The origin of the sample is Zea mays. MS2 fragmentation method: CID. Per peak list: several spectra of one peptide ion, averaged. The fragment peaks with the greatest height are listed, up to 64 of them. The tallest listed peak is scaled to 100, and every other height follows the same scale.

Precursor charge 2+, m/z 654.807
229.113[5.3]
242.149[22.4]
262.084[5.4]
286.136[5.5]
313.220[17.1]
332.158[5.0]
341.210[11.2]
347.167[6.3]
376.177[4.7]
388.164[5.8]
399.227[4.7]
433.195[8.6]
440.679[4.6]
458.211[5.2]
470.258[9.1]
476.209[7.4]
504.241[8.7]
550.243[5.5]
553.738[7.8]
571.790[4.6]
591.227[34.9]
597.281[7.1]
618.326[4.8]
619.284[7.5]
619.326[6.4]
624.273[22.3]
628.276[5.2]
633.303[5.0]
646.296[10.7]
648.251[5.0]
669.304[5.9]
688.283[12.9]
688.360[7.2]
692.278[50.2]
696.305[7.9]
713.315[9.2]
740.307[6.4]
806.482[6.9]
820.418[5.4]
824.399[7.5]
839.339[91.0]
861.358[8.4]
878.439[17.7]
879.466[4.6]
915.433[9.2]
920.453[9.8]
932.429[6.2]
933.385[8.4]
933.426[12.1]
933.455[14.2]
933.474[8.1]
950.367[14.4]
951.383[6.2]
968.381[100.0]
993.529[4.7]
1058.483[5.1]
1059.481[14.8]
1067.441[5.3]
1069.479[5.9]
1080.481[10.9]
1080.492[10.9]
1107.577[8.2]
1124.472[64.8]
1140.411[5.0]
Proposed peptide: AIGVEFTDEDGR (firm)
Mods: none | Theoretical neutral mass: 1307.5994 Da | Explained intensity: 61%
What each peak is: [(968.38, "y8"), (839.34, "y7"), (1124.47, "y10"), (692.28, "y6"), (591.23, "y5"), (242.15, "b3"), (313.22, "a4"), (1059.48, "b10-18"), (950.37, "y8-18"), (341.21, "b4"), (646.30, "precursor-17(2+)"), (470.26, "b5"), (553.74, "y10-18(2+)"), (619.28, "y11(2+)"), (476.21, "y4"), (347.17, "y3"), (951.38, "y8-17"), (286.14, "int. GVE"), (1067.44, "y9"), (229.11, "int. VE"), (458.21, "y4-18"), (376.18, "int. VEF")]